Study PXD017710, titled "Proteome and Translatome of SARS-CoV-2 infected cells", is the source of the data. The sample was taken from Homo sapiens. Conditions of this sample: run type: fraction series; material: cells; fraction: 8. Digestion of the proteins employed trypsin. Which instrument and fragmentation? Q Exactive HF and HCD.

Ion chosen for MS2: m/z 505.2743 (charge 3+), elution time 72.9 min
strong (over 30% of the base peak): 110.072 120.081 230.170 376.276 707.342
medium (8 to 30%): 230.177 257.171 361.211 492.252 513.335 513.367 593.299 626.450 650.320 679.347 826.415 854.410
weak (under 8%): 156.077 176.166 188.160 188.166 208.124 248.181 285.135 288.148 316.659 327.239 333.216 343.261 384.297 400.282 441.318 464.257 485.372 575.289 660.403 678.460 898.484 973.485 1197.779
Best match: [TMT6plex]-MMTGGFFHK[TMT6plex]
Assignment confidence: 99%
Elemental formula: C64[13C]8H110N14[15N]2O15S2; Calculated mass: 1512.7987 Da; Intensity explained: 82%; Bond coverage: 8 of 8; Protein: 4-aminobutyrate aminotransferase, mitochondrial (ABAT, P80404); Measured neutral mass: 1512.801 Da; Stretches of unproven order: none
Identified fragments:
110.072	imm H
120.081	imm F
230.170	tag ion
257.171	y2++
285.135	FH internal
333.216	a1+
361.211	b1+
376.276	y1+
464.257	a2+
492.252	b2+
513.335	y2+
575.289	b3-H2O+
593.299	b3+
650.320	b4+
660.403	y3+
679.347	a5+
707.342	b5+
826.415	a6+
854.410	b6+